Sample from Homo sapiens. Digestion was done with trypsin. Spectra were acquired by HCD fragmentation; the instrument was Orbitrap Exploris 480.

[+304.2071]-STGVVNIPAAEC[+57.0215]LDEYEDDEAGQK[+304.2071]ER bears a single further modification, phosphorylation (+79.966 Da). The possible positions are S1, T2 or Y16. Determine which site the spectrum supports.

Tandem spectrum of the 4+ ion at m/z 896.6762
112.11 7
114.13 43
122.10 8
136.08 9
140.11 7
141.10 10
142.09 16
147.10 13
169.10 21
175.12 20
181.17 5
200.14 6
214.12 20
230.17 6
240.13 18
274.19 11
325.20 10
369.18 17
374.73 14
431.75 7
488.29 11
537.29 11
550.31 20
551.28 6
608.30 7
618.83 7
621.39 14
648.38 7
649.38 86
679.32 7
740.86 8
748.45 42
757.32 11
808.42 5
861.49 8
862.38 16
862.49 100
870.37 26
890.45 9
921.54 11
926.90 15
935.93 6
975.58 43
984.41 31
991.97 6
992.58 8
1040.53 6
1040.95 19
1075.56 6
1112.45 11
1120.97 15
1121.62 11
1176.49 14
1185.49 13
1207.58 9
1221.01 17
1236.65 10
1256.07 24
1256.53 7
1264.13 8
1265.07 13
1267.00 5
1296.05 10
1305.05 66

Y16 is the modified position, so the peptide reads [+304.2071]-STGVVNIPAAEC[+57.0215]LDEY[+79.9663]EDDEAGQK[+304.2071]ER. b4 at 649.38, b6 at 862.49 and y19^2 at 1305.05 can be matched with the modification on Y16, but not with it on T2. The site that agrees with b4 at 649.38, b6 at 862.49 and y19^2 at 1305.05 is Y16 and not S1.

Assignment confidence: 99%
Interpreted peaks: 136.08 Imm-Y, 141.10 int(PA-CO), 169.10 int(PA), 175.12 y1, 214.12 int(VN), 240.13 int(PAA), 369.18 int(PAAE), 550.31 b3, 618.83 y8^2, 621.39 a4, 649.38 b4, 740.86 y10^2, 748.45 b5, 862.38 y11^2, 862.49 b6, 870.37 y19^3, 921.54 y5, 926.90 y12^2, 975.58 b7, 984.41 y13^2, 992.58 y6, 1040.95 y14^2, 1112.45 y15-NH3^2, 1120.97 y15^2, 1121.62 y7, 1176.49 y16-H2O^2, 1185.49 y16^2, 1221.01 y17^2, 1236.65 y8, 1256.53 y18^2, 1296.05 y19-H2O^2, 1305.05 y19^2